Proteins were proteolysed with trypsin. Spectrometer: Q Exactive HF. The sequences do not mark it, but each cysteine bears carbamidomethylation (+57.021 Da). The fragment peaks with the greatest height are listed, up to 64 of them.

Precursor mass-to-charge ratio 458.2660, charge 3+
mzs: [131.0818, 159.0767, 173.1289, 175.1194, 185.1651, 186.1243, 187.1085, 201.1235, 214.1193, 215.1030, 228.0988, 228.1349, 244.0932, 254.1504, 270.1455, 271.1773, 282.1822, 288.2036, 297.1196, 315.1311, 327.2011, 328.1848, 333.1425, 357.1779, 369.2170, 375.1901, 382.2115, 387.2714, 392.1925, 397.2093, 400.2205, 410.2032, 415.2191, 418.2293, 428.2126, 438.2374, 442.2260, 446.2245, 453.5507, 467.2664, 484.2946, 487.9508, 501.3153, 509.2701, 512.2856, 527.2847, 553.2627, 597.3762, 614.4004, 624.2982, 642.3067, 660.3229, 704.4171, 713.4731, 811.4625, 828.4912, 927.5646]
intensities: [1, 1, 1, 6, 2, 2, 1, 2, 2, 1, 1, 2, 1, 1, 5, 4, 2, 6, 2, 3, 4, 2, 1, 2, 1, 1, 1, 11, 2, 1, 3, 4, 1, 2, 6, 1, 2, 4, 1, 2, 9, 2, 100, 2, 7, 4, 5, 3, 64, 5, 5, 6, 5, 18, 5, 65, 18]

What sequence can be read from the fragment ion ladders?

For precursor m/z 458.2660 and charge 3+: neutral mass 1371.776 Da.

Series: y; read from: C-terminus; start: water plus a proton (19.018):
y1 175.1194: +156.1016 = R
y2 288.2036: +113.0842 = L/I
y3 387.2714: +99.0678 = V
y4 501.3153: +114.0439 = N
y5 614.4004: +113.0851 = L/I
y6 713.4731: +99.0727 = V
y7 828.4912: +115.0181 = D
y8 927.5646: +99.0734 = V
Subtract the last y ion from the whole peptide (MH+): 445.22 = a gap (residues unknown)

b series, N-terminal residue first, counted from a proton (1.007):
b2 159.0767: +158.0694 = a gap that may be A + S, or G + T (this step gives no order)
b4 333.1425: +174.0658 = a gap consistent with S + S
b5 446.2245: +113.0820 = L/I
b7 660.3229: +214.0984 = a gap that may be D + V (this step gives no order)

Partial sequence: <gap 158.0694><gap 174.0658>LVDVLNVLR. Each L may be isoleucine.

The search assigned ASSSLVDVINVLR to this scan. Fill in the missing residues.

AS weighs 158.069, for the gap of 158.0694.
SS weighs 174.064, for the gap of 174.0658.
Whole peptide: calculated 1371.772 Da, measured 1371.776.

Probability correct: 99%
Marked peaks:
y1	175.1194
y2	288.2036
y3	387.2714
y4	501.3153
y5	614.4004
y6	713.4731
y7	828.4912
y8	927.5646
b2	159.0767
b4	333.1425
b5	446.2245
b7	660.3229
y2-17	271.1773
y4-17	484.2946
y5-17	597.3762
y7-17	811.4625
b3-18	228.0988
b4-18	315.1311
b5-18	428.2126
b6-18	527.2847
b7-18	642.3067
a2	131.0818
a5	418.2293
int(SL-28)	173.1289
int(NV-28)	186.1243
int(VD-28)	187.1085
int(SL)	201.1235
int(NV)	214.1193
int(VD)	215.1030
int(IN)	228.1349
int(VIN)	327.2011
int(LVD)	328.1848
int(SSSL)	375.1901
int(SLVD)	415.2191